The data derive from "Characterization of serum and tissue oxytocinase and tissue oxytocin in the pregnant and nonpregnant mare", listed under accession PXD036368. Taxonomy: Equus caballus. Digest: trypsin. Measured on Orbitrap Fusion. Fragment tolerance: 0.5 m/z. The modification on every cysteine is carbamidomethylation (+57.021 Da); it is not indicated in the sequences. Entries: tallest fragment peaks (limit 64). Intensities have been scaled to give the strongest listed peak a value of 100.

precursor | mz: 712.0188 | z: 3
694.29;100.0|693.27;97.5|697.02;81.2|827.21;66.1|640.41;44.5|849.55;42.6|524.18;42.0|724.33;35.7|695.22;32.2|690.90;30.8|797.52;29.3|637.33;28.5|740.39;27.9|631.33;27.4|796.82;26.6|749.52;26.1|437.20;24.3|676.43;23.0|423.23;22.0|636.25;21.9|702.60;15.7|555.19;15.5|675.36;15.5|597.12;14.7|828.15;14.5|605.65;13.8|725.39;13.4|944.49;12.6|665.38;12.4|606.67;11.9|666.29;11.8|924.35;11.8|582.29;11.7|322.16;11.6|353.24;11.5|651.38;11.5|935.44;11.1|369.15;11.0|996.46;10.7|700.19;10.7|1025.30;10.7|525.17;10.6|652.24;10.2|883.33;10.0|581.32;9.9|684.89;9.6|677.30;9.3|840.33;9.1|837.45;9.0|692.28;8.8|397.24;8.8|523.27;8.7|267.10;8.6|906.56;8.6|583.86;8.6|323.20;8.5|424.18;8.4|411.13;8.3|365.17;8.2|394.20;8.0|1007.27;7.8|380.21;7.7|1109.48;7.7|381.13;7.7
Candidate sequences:
- M(+15.99)VETTAYALLTSLSLSDM(+15.99)R, 0.99
Modifications: oxidation on M1 and oxidation on M18
Molecular formula: C90H152N22O33S2
Monoisotopic mass: 2133.0334 Da
Mass error: +0.6 ppm
Source protein: Complement C5 (C5, A0A9L0RMF3)
Position in protein: 1247-1265
Organism: Equus caballus
Neutral mass: 2133.035 Da
Residues whose order the peaks leave open: M1-V2, E3-A8, M18-R19
Interpreted peaks:
| m/z | ion |
|---|---|
| 322.16 | y2 |
| 437.20 | y3 |
| 524.18 | y4 |
| 637.33 | y5 |
| 724.33 | y6 |
| 837.45 | y7 |
| 924.35 | y8 |
| 1025.30 | y9 |
| 944.49 | y17^2 |
| 883.33 | b8 |
| 996.46 | b9 |
| 1109.48 | b10 |
| 555.19 | b10^2 |
| 749.52 | b14^2 |
| 849.55 | b16^2 |
| 631.33 | b6-18 |
| 640.41 | b12-18^2 |
| 697.02 | b13-18^2 |
| 525.17 | y4 isotope |
| 725.39 | y6 isotope |